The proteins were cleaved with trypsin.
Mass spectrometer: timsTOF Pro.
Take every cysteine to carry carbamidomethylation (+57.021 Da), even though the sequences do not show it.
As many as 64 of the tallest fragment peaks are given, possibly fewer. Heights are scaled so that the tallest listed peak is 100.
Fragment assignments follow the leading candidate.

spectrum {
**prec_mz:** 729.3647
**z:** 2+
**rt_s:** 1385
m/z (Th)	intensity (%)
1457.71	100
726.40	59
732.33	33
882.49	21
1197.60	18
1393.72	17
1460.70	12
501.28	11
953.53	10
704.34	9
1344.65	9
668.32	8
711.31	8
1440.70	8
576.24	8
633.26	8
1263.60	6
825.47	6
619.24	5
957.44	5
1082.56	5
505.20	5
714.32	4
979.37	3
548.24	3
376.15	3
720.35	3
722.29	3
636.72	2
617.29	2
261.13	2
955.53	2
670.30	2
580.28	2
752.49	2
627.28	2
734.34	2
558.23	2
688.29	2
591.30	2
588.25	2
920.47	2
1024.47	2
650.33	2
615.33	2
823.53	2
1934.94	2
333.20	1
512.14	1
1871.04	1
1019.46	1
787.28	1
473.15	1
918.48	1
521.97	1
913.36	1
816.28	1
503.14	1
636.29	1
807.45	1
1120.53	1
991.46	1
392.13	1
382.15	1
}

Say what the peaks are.
y2: 333.20
y4: 501.28
y6: 726.40
y7: 825.47
y8: 882.49
y9: 953.53
y10: 1082.56
y11: 1197.60
y12: 1344.65
b2: 261.13
b3: 376.15
b4: 505.20
b5: 576.24
b6: 633.26
b7: 732.33
b9: 957.44
b5-H2O: 558.23
b7-H2O: 714.32
a5: 548.24
a7: 704.34
parent-H2O++: 720.35
parent: 1457.71

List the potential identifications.
#1 LM(ox)DEAGVPQPAWK (high, 99%)

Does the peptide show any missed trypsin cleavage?
There are none.

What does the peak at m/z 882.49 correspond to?
Peak m/z 882.49 -> y8: the last 8 residues (GVPQPAWK), charge 1+.